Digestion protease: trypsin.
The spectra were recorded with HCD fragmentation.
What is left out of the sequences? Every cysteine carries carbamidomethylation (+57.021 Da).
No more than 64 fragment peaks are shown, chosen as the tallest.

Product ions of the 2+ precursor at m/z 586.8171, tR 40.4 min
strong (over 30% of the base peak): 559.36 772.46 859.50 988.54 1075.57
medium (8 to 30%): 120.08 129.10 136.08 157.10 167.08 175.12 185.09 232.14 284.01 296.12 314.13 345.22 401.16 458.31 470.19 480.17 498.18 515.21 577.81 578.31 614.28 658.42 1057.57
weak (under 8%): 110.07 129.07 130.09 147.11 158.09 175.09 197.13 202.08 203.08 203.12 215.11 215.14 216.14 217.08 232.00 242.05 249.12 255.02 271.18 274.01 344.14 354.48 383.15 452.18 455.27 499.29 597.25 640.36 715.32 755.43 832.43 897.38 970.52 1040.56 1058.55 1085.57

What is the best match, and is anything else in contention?
PSESNVTILGR, 0.99

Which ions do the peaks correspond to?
[(157.10, "a2"), (158.09, "y1-NH3"), (167.08, "b2-H2O"), (175.12, "y1"), (185.09, "b2"), (197.13, "internal-TI-H2O"), (202.08, "internal-SN"), (215.11, "y2-NH3"), (215.14, "internal-TI"), (217.08, "internal-SE"), (232.14, "y2"), (271.18, "y5-H2O^2"), (296.12, "b3-H2O"), (314.13, "b3"), (345.22, "y3"), (383.15, "b4-H2O"), (401.16, "b4"), (458.31, "y4"), (498.18, "b5-NH3"), (515.21, "b5"), (559.36, "y5"), (577.81, "p-H2O^2"), (578.31, "p-NH3^2"), (597.25, "b6-NH3"), (614.28, "b6"), (658.42, "y6"), (715.32, "b7"), (772.46, "y7"), (859.50, "y8"), (988.54, "y9"), (1057.57, "y10-H2O"), (1058.55, "y10-NH3"), (1075.57, "y10")]

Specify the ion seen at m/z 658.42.
That peak, m/z 658.42, is y6: the last 6 residues (VTILGR), charge 1+.

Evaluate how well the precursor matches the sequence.
Against the calculated m/z of 586.8171, the error is 0.0 ppm.

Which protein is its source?
Polycomb protein EED (EED, O75530), residues 345 to 355.